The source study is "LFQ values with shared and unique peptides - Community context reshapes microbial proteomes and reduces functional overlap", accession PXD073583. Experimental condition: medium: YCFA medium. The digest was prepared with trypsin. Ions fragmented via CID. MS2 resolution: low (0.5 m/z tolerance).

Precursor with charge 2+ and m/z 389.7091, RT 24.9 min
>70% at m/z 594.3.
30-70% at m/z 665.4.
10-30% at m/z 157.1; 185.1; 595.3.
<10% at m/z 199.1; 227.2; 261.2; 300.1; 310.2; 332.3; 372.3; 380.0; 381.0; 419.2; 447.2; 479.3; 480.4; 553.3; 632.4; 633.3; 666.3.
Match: IADFANK
Confidence in the match: 0.99
Next best: none in contention
PTMs: none; Error: +2.0 ppm; Backbone bonds with an ion: 5 of 6; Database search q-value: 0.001; Observed mass: 777.404 Da
What each peak is:
ion	m/z
a2	157.1
b2	185.1
y2	261.2
b3	300.1
y3	332.3
b4	447.2
y4	479.3
y4 M+1	480.4
y5	594.3
y5 M+1	595.3
y6	665.4
y6 M+1	666.3